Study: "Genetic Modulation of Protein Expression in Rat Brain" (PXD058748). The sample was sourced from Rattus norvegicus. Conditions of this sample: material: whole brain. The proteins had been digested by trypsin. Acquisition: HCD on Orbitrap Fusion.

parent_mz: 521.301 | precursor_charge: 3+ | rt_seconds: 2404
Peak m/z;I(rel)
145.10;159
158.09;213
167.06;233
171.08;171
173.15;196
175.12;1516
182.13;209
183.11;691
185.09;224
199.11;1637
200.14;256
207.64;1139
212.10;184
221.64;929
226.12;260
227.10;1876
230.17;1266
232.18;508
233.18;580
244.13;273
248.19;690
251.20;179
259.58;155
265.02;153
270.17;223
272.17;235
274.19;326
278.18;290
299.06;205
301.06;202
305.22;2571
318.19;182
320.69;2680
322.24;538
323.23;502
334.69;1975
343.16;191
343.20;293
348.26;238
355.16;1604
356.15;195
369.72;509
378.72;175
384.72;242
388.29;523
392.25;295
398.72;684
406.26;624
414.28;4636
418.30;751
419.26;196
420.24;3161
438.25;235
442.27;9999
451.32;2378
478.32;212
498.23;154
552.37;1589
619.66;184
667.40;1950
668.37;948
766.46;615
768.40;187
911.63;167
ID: [+304.2071]-HPEQVDTK[+304.2071]
Certainty: very strong
Modifications: a TMTpro tag on the N-terminus and a TMTpro tag on K8 | Formula: C56[13C]14H114N14[15N]4O21 | Theoretical neutral mass: 1560.8757 Da | Explained intensity: 60% | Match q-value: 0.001 | Protein: E3 ubiquitin-protein ligase MIB2 (Mib2, A0A8I5ZTL8) | Position in protein: 480-487 | Species: Rattus norvegicus | Precursor neutral mass: 1560.881 Da
Fragment matches: 199.11 int. PE-CO; 221.64 b(1) 2+; 227.10 int. PE; 270.17 b(2) 2+; 305.22 whole tag; 334.69 b(3) 2+; 343.16 int. QVD; 355.16 int. PEQ; 398.72 b(4) 2+; 414.28 a(1); 442.27 b(1); 451.32 y(1); 552.37 y(2); 667.40 y(3); 668.37 b(3); 766.46 y(4)